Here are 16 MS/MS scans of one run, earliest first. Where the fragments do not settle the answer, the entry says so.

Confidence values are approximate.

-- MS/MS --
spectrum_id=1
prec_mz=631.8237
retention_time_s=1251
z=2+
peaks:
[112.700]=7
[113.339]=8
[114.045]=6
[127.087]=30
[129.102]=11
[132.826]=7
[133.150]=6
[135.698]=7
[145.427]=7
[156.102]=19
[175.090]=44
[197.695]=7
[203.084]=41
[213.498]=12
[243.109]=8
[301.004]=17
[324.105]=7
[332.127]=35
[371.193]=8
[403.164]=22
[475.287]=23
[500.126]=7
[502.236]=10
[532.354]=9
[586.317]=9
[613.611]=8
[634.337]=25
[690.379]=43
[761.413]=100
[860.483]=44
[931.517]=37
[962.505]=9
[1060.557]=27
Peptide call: AMEAVASQGK[Lactyl]AK
Posterior probability: 85%
Lower-ranked matches: none of these (prob. 15%)
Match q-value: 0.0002 | Neutral mass: 1261.633 Da
Fragment annotation: 475.287 is y4+; 690.379 is y6+; 761.413 is y7+; 860.483 is y8+; 931.517 is y9+; 1060.557 is y10+; 203.084 is b2+; 332.127 is b3+; 403.164 is b4+; 502.236 is b5+; 129.102 is y1-H2O+; 586.317 is y5-NH3+; 175.090 is a2+; 371.193 is internal EAVA

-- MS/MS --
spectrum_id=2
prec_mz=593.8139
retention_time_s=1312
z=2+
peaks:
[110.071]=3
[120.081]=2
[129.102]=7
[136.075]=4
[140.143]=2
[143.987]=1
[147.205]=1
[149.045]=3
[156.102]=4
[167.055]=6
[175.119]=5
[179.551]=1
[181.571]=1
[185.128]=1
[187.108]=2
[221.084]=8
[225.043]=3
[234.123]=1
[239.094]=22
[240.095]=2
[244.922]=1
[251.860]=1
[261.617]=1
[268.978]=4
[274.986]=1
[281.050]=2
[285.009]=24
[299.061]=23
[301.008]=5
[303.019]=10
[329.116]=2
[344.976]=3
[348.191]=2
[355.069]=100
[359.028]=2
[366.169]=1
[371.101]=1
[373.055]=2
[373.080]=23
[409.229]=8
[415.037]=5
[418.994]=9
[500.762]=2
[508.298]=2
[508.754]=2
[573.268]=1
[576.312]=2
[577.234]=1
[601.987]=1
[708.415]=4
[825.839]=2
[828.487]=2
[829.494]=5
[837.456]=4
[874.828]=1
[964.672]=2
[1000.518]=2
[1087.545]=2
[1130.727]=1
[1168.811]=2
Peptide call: VSYEK[Lactyl]VPHR
Posterior probability: 40%
Lower-ranked matches: none of these (prob. 60%)
Neutral mass: 1185.613 Da
Fragment annotation: 175.119 is y1+; 409.229 is y3+; 508.298 is y4+; 708.415 is y5+; 837.456 is y6+; 1000.518 is y7+; 500.762 is y7++; 1087.545 is y8+; 187.108 is b2+; 110.071 is Imm-H; 136.075 is Imm-Y

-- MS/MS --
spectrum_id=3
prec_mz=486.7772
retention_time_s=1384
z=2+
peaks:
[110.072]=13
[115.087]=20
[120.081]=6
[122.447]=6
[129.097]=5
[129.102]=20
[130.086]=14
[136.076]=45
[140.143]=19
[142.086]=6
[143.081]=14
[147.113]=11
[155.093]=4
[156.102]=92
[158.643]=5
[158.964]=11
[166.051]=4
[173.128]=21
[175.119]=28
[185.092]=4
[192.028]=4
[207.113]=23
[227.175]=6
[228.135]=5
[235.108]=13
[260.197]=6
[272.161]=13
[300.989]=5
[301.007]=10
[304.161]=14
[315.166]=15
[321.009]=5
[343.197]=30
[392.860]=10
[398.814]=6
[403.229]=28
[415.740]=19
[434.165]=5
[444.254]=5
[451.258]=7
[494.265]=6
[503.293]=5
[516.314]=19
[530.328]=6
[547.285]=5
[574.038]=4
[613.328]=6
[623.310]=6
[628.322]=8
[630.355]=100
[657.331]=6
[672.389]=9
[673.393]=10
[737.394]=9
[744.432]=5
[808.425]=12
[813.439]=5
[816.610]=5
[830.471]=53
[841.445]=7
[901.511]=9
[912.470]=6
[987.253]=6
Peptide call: AAK[Lactyl]NLVER
Posterior probability: 90%
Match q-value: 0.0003 | Source protein: ATP-dependent 6-phosphofructokinase (LOC113217647, A0A6J1TJE4) | Neutral mass: 971.540 Da
Fragment annotation: 175.119 is y1+; 304.161 is y2+; 403.229 is y3+; 516.314 is y4+; 630.355 is y5+; 830.471 is y6+; 415.740 is y6++; 901.511 is y7+; 451.258 is y7++; 143.081 is b2+; 343.197 is b3+; 613.328 is y5-NH3+; 813.439 is y6-NH3+; 115.087 is a2+

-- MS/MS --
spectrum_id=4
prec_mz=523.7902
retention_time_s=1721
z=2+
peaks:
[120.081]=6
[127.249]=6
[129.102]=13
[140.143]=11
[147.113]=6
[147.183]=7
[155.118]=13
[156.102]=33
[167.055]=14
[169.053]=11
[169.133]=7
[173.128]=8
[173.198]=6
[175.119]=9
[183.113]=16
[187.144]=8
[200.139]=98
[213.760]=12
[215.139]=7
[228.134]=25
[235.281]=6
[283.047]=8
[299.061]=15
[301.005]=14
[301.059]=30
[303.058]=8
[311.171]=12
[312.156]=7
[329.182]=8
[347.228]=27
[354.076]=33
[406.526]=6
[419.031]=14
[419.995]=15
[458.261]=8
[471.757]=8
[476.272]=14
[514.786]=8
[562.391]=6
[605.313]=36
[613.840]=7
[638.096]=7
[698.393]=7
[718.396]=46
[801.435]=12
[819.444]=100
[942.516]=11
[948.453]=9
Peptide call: NLTLEEK[Lactyl]K
Posterior probability: 75%
Lower-ranked matches: none of these (prob. 25%)
Neutral mass: 1045.566 Da
Fragment annotation: 147.113 is y1+; 347.228 is y2+; 476.272 is y3+; 605.313 is y4+; 718.396 is y5+; 819.444 is y6+; 228.134 is b2+; 329.182 is b3+; 129.102 is y1-H2O+; 458.261 is y3-H2O+; 801.435 is y6-H2O+; 311.171 is b3-H2O+; 312.156 is b3-NH3+; 200.139 is a2+; 514.786 is precursor-H2O++; 187.144 is internal LT-CO; 215.139 is internal LT

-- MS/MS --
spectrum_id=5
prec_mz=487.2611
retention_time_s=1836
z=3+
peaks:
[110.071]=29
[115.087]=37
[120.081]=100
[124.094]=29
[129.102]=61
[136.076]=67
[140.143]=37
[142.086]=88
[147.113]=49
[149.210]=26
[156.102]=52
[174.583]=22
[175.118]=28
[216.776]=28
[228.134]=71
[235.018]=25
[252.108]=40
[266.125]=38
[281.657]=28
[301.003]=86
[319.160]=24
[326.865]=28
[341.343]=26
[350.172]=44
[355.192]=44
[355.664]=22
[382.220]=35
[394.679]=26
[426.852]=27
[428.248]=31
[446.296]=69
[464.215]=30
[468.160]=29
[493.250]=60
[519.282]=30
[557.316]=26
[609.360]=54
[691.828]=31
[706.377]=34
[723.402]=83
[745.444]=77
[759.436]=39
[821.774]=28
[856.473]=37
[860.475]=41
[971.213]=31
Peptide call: LNHQPFNYK[Carboxymethyl]IK
Posterior probability: 75%
Lower-ranked matches: none of these (prob. 25%)
Neutral mass: 1458.761 Da
Fragment annotation: 147.113 is y1+; 446.296 is y3+; 609.360 is y4+; 723.402 is y5+; 228.134 is b2+; 493.250 is b4+; 129.102 is y1-H2O+; 706.377 is y5-NH3+; 464.215 is internal NYK[Carboxymethyl]; 110.071 is Imm-H; 120.081 is Imm-F; 136.076 is Imm-Y

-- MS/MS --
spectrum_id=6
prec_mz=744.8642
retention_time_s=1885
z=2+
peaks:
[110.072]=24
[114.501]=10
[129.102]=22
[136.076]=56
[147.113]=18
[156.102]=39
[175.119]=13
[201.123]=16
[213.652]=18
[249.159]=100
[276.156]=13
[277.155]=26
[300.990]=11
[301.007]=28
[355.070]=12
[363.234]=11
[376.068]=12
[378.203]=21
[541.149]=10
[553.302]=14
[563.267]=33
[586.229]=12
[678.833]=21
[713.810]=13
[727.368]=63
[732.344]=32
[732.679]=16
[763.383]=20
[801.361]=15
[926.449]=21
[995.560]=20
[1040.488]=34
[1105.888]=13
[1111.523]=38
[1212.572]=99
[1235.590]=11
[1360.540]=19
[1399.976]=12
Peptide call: YITANYK[Lactyl]TDAEK
Posterior probability: 90%
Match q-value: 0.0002 | Neutral mass: 1487.714 Da
Fragment annotation: 147.113 is y1+; 276.156 is y2+; 563.267 is y5+; 763.383 is y6+; 1040.488 is y8+; 1111.523 is y9+; 1212.572 is y10+; 277.155 is b2+; 378.203 is b3+; 129.102 is y1-H2O+; 249.159 is a2+; 136.076 is Imm-Y

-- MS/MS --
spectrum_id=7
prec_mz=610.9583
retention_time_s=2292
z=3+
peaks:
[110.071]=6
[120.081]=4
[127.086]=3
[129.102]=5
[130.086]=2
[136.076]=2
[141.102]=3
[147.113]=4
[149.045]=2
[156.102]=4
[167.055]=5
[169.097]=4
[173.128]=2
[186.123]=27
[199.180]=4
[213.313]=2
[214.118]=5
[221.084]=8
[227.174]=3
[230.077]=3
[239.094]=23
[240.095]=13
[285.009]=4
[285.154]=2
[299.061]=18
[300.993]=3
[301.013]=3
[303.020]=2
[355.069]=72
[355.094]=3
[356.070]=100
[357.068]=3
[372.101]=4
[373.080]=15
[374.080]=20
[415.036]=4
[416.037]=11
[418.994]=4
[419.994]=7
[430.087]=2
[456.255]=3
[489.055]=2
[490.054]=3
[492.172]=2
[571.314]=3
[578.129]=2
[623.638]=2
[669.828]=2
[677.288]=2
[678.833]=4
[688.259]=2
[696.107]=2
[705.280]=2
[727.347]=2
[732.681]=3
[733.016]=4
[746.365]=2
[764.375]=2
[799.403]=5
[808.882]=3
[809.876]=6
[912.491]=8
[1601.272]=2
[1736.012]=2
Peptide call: NVNDFDN[Deamidated]VLSQQTAHK
Posterior probability: 65%
Lower-ranked matches: NVN[Deamidated]DFDNVLSQQTAHK (prob. 10%); none of these (prob. 25%)
Neutral mass: 1829.853 Da
Fragment annotation for the leading candidate: 147.113 is y1+; 456.255 is y4+; 799.403 is y7+; 912.491 is y8+; 214.118 is b2+; 705.280 is b6+; 129.102 is y1-H2O+; 130.086 is y1-NH3+; 688.259 is b6-NH3+; 186.123 is a2+; 677.288 is a6+; 110.071 is Imm-H; 120.081 is Imm-F

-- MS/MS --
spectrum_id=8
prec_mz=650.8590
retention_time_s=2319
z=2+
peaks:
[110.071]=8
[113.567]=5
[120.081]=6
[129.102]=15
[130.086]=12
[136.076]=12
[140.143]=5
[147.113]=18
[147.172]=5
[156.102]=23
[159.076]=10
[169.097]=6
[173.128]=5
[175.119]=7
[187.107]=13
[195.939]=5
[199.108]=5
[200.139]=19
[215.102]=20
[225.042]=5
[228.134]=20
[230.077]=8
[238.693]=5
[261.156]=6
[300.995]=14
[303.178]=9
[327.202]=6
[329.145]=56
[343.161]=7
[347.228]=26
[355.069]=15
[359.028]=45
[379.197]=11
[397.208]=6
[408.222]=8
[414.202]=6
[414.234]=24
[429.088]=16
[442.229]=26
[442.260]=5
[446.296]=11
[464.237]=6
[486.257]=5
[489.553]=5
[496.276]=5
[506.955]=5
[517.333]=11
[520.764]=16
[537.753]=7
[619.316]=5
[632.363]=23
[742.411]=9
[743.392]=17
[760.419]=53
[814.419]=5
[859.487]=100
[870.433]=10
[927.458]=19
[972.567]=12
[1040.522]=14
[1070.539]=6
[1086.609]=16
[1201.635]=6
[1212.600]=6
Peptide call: VDNIVQDAVK[Lactyl]K
Posterior probability: 90%
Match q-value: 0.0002 | Source protein: Succinate-semialdehyde dehydrogenase, mitochondrial (LOC113208292, A0A6J1SJ92) | Neutral mass: 1299.703 Da
Fragment annotation: 147.113 is y1+; 347.228 is y2+; 446.296 is y3+; 517.333 is y4+; 632.363 is y5+; 760.419 is y6+; 859.487 is y7+; 972.567 is y8+; 1086.609 is y9+; 1201.635 is y10+; 215.102 is b2+; 329.145 is b3+; 442.229 is b4+; 129.102 is y1-H2O+; 130.086 is y1-NH3+; 742.411 is y6-H2O+; 743.392 is y6-NH3+; 187.107 is a2+; 414.234 is a4+; 200.139 is internal NI-CO; 228.134 is internal NI; 230.077 is internal DN; 327.202 is internal NIV; 343.161 is internal DNI; 486.257 is internal DAVK[Lactyl]

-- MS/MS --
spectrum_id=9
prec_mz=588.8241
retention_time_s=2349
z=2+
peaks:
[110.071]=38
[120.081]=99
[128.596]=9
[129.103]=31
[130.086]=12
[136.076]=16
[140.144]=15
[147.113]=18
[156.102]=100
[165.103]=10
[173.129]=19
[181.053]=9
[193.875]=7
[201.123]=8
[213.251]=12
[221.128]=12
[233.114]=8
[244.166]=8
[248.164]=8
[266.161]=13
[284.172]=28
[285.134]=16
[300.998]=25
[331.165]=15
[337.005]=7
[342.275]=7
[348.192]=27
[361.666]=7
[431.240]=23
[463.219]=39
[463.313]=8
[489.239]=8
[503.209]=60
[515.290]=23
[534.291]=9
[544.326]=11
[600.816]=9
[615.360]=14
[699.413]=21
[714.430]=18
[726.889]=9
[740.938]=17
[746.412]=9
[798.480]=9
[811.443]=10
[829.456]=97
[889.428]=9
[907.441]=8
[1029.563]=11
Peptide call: FK[Lactyl]DVAIFHK
Posterior probability: 90%
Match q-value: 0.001 | Source protein: Allergen Cr-PI-like (LOC113204018, A0A6J1S6G5) | Neutral mass: 1175.634 Da
Fragment annotation: 147.113 is y1+; 284.172 is y2+; 431.240 is y3+; 544.326 is y4+; 615.360 is y5+; 714.430 is y6+; 829.456 is y7+; 1029.563 is y8+; 515.290 is y8++; 348.192 is b2+; 463.219 is b3+; 746.412 is b6+; 129.103 is y1-H2O+; 130.086 is y1-NH3+; 266.161 is y2-H2O+; 811.443 is y7-H2O+; 331.165 is b2-NH3+; 285.134 is internal FH; 110.071 is Imm-H; 120.081 is Imm-F

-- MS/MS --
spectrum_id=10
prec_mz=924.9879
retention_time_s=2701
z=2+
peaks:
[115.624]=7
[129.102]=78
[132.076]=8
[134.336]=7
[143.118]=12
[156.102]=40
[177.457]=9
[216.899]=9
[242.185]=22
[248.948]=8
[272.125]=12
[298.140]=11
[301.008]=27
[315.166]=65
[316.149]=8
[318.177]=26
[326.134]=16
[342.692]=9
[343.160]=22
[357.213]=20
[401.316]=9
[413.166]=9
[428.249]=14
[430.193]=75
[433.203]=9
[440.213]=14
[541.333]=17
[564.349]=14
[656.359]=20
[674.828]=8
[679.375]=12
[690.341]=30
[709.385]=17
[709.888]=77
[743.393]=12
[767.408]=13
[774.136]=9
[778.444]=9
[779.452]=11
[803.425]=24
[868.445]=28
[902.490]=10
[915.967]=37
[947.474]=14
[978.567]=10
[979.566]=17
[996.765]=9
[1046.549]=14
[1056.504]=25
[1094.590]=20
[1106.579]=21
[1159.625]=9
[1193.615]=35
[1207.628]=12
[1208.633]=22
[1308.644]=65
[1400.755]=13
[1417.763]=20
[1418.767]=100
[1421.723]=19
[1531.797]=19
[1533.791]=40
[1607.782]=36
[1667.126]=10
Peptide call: IKDAIDSGFVLGK[Lactyl]DGNK
Posterior probability: 70%
Lower-ranked matches: none of these (prob. 30%)
Neutral mass: 1847.961 Da
Fragment annotation: 318.177 is y3+; 433.203 is y4+; 690.341 is y6+; 803.425 is y7+; 902.490 is y8+; 1106.579 is y10+; 1193.615 is y11+; 1308.644 is y12+; 1421.723 is y13+; 1607.782 is y15+; 868.445 is y16++; 242.185 is b2+; 357.213 is b3+; 428.249 is b4+; 541.333 is b5+; 656.359 is b6+; 743.393 is b7+; 947.474 is b9+; 1046.549 is b10+; 1159.625 is b11+; 1531.797 is b14+; 129.102 is y1-H2O+; 298.140 is internal IDS-H2O; 315.166 is internal KDA; 316.149 is internal IDS; 430.193 is internal GK[Lactyl]DG

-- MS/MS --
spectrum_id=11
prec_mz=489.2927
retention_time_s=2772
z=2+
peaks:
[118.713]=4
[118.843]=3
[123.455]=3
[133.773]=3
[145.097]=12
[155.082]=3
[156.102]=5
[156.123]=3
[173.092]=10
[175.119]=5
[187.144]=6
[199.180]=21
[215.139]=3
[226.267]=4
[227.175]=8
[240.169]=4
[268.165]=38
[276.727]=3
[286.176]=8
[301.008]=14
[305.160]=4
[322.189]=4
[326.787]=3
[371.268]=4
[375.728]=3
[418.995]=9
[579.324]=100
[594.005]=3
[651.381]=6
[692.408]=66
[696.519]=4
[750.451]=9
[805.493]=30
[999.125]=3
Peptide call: ATLLGK[Lactyl]FR
Posterior probability: 90%
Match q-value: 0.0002 | Neutral mass: 976.571 Da
Fragment annotation: 175.119 is y1+; 322.189 is y2+; 579.324 is y4+; 692.408 is y5+; 805.493 is y6+; 173.092 is b2+; 286.176 is b3+; 305.160 is y2-NH3+; 155.082 is b2-H2O+; 268.165 is b3-H2O+; 145.097 is a2+; 187.144 is internal TL-CO; 199.180 is internal LL-CO; 215.139 is internal TL; 227.175 is internal LL

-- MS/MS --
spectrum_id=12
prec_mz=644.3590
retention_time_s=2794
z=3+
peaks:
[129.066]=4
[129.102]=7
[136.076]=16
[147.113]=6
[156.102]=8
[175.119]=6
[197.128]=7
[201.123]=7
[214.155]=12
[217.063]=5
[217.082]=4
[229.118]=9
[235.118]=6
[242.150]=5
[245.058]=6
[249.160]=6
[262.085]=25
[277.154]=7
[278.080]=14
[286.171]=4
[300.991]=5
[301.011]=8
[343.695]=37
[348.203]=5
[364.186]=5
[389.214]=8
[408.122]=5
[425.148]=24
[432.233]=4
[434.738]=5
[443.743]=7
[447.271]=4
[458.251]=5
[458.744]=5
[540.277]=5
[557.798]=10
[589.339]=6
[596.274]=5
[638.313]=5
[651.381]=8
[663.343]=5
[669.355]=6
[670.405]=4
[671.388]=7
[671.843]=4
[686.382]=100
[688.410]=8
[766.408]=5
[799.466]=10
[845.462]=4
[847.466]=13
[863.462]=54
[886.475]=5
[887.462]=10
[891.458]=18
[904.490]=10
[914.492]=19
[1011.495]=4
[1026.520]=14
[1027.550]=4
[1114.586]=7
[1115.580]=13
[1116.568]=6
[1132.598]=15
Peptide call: QIPHIVSEIDIPK[Lactyl]NQK
Posterior probability: 90%
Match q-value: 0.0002 | Source protein: NADH dehydrogenase [ubiquinone] 1 alpha subcomplex subunit 6 (LOC113205964, A0A6J1S958) | Neutral mass: 1930.055 Da
Fragment annotation: 147.113 is y1+; 389.214 is y3+; 686.382 is y5+; 343.695 is y5++; 799.466 is y6+; 914.492 is y7+; 845.462 is y14++; 242.150 is b2+; 688.410 is b6+; 904.490 is b8+; 1132.598 is b10+; 129.102 is y1-H2O+; 669.355 is y5-NH3+; 458.251 is b4-H2O+; 286.171 is b5-H2O++; 670.405 is b6-H2O+; 671.388 is b6-NH3+; 886.475 is b8-H2O+; 887.462 is b8-NH3+; 443.743 is b8-H2O++; 1114.586 is b10-H2O+; 1115.580 is b10-NH3+; 557.798 is b10-H2O++; 214.155 is a2+; 201.123 is internal ID-CO; 217.082 is internal SE; 229.118 is internal ID; 235.118 is internal PH; 348.203 is internal IPH; 447.271 is internal PHIV; 540.277 is internal PK[Lactyl]NQ; 663.343 is internal PHIVSE

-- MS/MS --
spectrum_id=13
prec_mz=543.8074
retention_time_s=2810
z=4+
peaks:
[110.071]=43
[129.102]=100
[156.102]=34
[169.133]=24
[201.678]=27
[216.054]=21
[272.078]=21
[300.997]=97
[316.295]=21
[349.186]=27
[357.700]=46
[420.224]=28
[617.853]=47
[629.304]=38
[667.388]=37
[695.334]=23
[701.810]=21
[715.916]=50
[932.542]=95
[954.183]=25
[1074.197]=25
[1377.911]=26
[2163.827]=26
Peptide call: LSYHQLPVSSKPFEIK[Carboxymethyl]LK
Posterior probability: 35%
Lower-ranked matches: none of these (prob. 65%)
Neutral mass: 2171.200 Da
Fragment annotation: 932.542 is y7+; 617.853 is y10++; 667.388 is y11++; 715.916 is y12++; 629.304 is b5+; 420.224 is b7++; 129.102 is y1-H2O+; 110.071 is Imm-H

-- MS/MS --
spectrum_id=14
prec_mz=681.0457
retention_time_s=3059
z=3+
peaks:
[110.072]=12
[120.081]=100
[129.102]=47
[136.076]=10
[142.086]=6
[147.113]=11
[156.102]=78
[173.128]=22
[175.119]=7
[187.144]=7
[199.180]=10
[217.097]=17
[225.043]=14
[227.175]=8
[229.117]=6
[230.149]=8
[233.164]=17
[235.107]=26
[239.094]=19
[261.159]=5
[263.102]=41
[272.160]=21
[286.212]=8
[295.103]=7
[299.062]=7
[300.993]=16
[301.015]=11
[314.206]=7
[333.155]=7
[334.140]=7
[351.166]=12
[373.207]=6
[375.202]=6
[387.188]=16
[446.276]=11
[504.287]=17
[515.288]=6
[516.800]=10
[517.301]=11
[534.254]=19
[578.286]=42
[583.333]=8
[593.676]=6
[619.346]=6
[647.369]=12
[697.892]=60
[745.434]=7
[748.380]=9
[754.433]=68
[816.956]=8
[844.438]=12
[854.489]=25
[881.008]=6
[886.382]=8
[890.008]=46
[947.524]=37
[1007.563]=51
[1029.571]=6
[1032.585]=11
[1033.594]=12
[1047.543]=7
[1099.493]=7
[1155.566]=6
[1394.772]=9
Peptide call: FDAK[Lactyl]ITGTKPLDVHWLK
Posterior probability: 90%
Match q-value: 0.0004 | Neutral mass: 2040.115 Da
Fragment annotation: 147.113 is y1+; 446.276 is y3+; 583.333 is y4+; 1007.563 is y8+; 504.287 is y8++; 647.369 is y11++; 1394.772 is y12+; 697.892 is y12++; 754.433 is y13++; 854.489 is y14++; 890.008 is y15++; 593.676 is y15+++; 947.524 is y16++; 263.102 is b2+; 334.140 is b3+; 534.254 is b4+; 748.380 is b6+; 129.102 is y1-H2O+; 745.434 is y13-H2O++; 881.008 is y15-H2O++; 235.107 is a2+; 229.117 is internal LD; 230.149 is internal TK; 272.160 is internal AK[Lactyl]; 286.212 is internal K[Lactyl]I-CO; 314.206 is internal K[Lactyl]I; 373.207 is internal ITGT; 387.188 is internal DAK[Lactyl]; 110.072 is Imm-H; 120.081 is Imm-F

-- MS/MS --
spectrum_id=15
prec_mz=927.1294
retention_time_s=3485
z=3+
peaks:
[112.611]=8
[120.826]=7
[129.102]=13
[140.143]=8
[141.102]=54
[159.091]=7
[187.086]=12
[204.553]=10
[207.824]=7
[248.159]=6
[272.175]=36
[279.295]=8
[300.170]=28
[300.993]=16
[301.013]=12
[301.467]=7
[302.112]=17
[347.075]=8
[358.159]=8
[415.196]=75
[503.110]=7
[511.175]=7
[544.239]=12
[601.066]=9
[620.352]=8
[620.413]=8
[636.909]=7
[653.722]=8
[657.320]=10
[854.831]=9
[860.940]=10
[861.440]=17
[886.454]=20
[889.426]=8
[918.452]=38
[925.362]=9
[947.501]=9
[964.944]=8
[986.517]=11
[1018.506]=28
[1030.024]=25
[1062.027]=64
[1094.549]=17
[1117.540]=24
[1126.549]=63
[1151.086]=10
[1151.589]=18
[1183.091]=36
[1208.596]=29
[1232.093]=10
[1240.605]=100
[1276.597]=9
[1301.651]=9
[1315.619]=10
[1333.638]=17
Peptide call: IWDLESK[Lactyl]DM[Oxidation]VEELRPEVVSSTTK
Posterior probability: 40%
Lower-ranked matches: none of these (prob. 60%)
Neutral mass: 2778.366 Da
Fragment annotation: 248.159 is y2+; 947.501 is y9+; 860.940 is y15++; 918.452 is y16++; 1018.506 is y17++; 1062.027 is y18++; 1126.549 is y19++; 1183.091 is y20++; 1240.605 is y21++; 1333.638 is y22++; 889.426 is y22+++; 300.170 is b2+; 415.196 is b3+; 657.320 is b5+; 129.102 is y1-H2O+; 886.454 is y16-CH4SO++; 986.517 is y17-CH4SO++; 1030.024 is y18-CH4SO++; 1094.549 is y19-CH4SO++; 1117.540 is y19-H2O++; 1151.086 is y20-CH4SO++; 1232.093 is y21-NH3++; 1301.651 is y22-CH4SO++; 272.175 is a2+; 302.112 is internal WD; 358.159 is internal DLE; 544.239 is internal WDLE; 159.091 is Imm-W; 861.440 is y15++ isotope; 1151.589 is y20-CH4SO++ isotope

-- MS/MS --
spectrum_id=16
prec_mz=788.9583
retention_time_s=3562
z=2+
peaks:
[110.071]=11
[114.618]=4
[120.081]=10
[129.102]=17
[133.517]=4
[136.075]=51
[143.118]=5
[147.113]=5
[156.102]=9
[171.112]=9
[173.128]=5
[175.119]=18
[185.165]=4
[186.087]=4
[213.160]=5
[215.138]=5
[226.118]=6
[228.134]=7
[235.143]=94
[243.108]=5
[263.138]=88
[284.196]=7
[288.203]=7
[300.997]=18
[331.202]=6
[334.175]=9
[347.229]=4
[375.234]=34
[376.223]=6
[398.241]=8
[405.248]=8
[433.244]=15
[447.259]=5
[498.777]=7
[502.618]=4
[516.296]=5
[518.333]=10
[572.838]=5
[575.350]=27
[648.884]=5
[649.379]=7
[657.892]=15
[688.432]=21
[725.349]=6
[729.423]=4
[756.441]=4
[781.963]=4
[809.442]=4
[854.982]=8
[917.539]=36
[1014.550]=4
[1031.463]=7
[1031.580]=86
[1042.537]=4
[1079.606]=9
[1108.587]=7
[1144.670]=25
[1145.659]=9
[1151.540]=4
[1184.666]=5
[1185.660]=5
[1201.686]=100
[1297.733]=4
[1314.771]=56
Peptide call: YVLGLNQTLK[Lactyl]SLR
Posterior probability: 85%
Lower-ranked matches: none of these (prob. 15%)
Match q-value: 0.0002 | Neutral mass: 1575.902 Da
Fragment annotation: 175.119 is y1+; 288.203 is y2+; 375.234 is y3+; 575.350 is y4+; 688.432 is y5+; 917.539 is y7+; 1031.580 is y8+; 516.296 is y8++; 1144.670 is y9+; 572.838 is y9++; 1201.686 is y10+; 1314.771 is y11+; 657.892 is y11++; 263.138 is b2+; 376.223 is b3+; 433.244 is b4+; 1014.550 is y8-NH3+; 648.884 is y11-H2O++; 649.379 is y11-NH3++; 1184.666 is b10-H2O+; 235.143 is a2+; 405.248 is a4+; 143.118 is internal LG-CO; 171.112 is internal LG; 185.165 is internal VL-CO; 213.160 is internal VL; 215.138 is internal TL; 228.134 is internal LN; 243.108 is internal NQ; 284.196 is internal LGL; 398.241 is internal LGLN; 136.075 is Imm-Y; 1185.660 is b10-H2O+ isotope

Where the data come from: Origin (species): Frankliniella sp. BIOUG14947-G11. Survey of lysine lactylation across the proteome of the western flower thrips, a vector of plant viruses. Whole thrips proteins were digested and lactylated peptides were enriched with an anti-lactyllysine antibody; there are no experimental groups. Conditions of this sample: material: whole insect; extract: anti-lactyllysine immunoaffinity enrichment. Enzyme used for proteolysis: trypsin. Recorded with HCD fragmentation (instrument: Q Exactive HF).